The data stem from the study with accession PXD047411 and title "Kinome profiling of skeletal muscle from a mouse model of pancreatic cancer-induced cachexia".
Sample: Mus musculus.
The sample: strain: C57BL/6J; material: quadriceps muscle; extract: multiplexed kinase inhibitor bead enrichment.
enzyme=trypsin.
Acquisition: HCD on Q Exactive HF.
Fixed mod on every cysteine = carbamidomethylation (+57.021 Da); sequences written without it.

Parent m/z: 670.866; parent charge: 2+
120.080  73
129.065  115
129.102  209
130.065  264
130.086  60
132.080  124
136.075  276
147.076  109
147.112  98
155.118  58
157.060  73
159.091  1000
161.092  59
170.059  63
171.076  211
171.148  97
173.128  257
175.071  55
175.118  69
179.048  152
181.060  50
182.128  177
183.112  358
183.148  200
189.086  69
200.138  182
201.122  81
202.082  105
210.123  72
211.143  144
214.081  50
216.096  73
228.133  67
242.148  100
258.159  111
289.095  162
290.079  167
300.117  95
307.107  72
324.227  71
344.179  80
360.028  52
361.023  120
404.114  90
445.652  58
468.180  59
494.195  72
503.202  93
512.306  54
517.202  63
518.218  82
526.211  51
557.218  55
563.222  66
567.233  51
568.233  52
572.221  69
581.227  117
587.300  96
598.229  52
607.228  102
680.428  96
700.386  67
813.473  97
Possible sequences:
- STEPILIKDPID, 0.90
Mods: none; Molecular formula: C60H101N13O21; Share of listed intensity explained: 11%; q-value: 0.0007; Taxon: Mus musculus
Annotated peaks: 344.179: y3, 587.300: y5, 700.386: y6, 813.473: y7, 512.306: y9^2+, 189.086: b2, 171.076: b2-18, 300.117: b3-18, 161.092: a2